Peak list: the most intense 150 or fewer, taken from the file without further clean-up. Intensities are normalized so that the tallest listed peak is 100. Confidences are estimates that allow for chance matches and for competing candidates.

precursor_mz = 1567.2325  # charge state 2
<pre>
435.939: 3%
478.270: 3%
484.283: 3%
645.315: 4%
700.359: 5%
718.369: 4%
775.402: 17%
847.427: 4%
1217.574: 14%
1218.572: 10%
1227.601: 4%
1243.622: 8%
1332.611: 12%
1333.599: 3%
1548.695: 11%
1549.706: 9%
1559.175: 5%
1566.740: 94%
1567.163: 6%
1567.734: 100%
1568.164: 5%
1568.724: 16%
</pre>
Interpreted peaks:
y(4): 484.283
y(6): 700.359
y(7): 847.427
b(5): 645.315
b(10): 1217.574
b(10) iso1: 1218.572
Best hit: NK(+8)EQHLSENEPVDTNSDNNLFTDTDLK(+8)
How sure: toss-up
Measured neutral mass: 3132.450 Da

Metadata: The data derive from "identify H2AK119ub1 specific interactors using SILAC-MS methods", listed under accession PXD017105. The sample was prepared from Homo sapiens. SILAC-labelled 293T nuclear extract; pull-down with biotinylated H2A or H2AK119ub1 mononucleosomes on streptavidin beads; light and heavy eluates combined, in-gel digested; nano-LC-MS/MS on Easy nLC 1000 with Q Exactive. The sample: strain: HEK293T; material: nuclear extract pull-down; extract: mononucleosome pull-down, in-gel digest; bait: H2AK119ub1 mononucleosome and unmodified H2A mononucleosome mixed. Protein cleavage by trypsin. Instrument and fragmentation method: Q Exactive, HCD.